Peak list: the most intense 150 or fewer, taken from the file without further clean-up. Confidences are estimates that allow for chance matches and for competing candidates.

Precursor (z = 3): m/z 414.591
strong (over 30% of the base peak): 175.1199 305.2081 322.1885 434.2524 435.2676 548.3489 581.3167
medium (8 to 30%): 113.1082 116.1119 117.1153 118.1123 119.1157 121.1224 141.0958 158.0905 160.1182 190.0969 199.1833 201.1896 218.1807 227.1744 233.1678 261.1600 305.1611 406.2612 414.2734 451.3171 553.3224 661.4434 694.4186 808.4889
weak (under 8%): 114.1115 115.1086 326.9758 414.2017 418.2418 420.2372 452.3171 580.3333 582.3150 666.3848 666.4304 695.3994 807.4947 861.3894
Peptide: [iTRAQ8plex]-EFLLIFR
Reliability: confident
Formula: C54[13C]7H96N13[15N]O13
Calculated mass: 1240.7486 Da
Share of listed intensity explained: 78%
Protein match: EF-hand domain-containing protein D2 (EFHD2, Q96C19)
Location: 152-158
Protein's organism: Homo sapiens
Observed mass: 1240.751 Da
Order taken from the database: none
Annotated peaks:
mz,ion
113.1082,reporter
114.1115,reporter
115.1086,reporter
116.1119,reporter
117.1153,reporter
118.1123,reporter
119.1157,reporter
121.1224,reporter
158.0905,y1-NH3
175.1199,y1
199.1833,int. LL-CO
227.1744,int. LL
233.1678,int. FL-CO
261.1600,int. FL
305.1611,y2-NH3
322.1885,y2
406.2612,a1
418.2418,y3-NH3
434.2524,b1
435.2676,y3
548.3489,y4
553.3224,a2
581.3167,b2
582.3150,b2 isotope
661.4434,y5
694.4186,b3
807.4947,b4

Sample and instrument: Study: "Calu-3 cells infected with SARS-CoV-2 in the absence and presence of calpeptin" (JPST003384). The specimen is from Homo sapiens. Recorded for this sample: strain: Calu-3; material: cells. Cleavage enzyme: trypsin. The mass spectrometer used for acquisition was TripleTOF 5600.